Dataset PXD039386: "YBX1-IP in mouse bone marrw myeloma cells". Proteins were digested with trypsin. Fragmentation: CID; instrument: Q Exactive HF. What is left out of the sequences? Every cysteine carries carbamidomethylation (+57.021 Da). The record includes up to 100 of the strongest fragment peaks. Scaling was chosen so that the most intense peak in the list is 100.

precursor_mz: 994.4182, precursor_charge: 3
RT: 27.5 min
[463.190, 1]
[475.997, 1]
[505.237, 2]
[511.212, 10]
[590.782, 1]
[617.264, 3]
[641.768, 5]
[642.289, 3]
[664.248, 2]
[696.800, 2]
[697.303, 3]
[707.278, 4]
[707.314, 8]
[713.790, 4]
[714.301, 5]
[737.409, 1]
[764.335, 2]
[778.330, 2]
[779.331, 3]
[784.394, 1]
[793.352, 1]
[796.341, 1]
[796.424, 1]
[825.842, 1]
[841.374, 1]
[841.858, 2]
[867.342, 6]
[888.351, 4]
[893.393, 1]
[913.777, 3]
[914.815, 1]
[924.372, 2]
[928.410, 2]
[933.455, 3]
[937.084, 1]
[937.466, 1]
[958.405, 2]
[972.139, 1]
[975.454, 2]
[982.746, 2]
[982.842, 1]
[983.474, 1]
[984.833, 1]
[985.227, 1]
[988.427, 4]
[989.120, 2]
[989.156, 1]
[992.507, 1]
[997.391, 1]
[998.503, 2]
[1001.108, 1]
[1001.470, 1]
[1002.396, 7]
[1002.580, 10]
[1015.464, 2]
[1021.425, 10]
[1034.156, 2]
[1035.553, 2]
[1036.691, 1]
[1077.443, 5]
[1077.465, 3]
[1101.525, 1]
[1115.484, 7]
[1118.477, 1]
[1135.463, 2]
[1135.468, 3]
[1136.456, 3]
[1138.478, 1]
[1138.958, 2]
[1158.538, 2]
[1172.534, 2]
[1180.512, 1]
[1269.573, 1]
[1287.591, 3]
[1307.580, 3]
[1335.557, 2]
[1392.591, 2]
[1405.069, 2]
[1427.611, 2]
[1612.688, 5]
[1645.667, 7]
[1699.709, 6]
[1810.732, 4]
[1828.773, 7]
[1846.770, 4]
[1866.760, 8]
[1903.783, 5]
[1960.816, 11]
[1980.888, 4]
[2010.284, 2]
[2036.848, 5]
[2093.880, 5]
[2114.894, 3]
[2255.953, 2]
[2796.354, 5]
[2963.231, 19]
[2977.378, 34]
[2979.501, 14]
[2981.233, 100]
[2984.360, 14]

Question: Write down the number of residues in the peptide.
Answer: 28 amino acid residues.

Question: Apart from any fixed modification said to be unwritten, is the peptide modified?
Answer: Affirmative: deamidation on N25.

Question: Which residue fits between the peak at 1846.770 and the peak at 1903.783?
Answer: The difference is 57.013, which corresponds to glycine (G), residue mass 57.021.

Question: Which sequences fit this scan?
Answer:
- SHYSSYYGGLGYGYGSFGGPGCGCN(deam)SIR: highly likely
- SHYSSYYGGLGYGYGSFGGPGCGCNSIR(cit): less likely

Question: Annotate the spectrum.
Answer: [(511.21, "y9++"), (641.77, "y12++"), (696.80, "b13++"), (707.28, "b6-H2O"), (707.31, "y6"), (713.79, "y14++"), (778.33, "b14++"), (867.34, "y7"), (888.35, "b7"), (924.37, "y8"), (988.43, "prec-H2O+++"), (1002.40, "b9"), (1021.43, "y9"), (1115.48, "b10"), (1135.46, "y11"), (1335.56, "b12"), (1392.59, "b13"), (1612.69, "b15"), (1699.71, "b16"), (1828.77, "b17-H2O"), (1846.77, "b17"), (1866.76, "y18"), (1903.78, "b18"), (1960.82, "b19"), (2036.85, "y20"), (2093.88, "y21"), (2114.89, "b21"), (2981.23, "prec")]

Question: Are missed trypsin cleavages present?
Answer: Zero.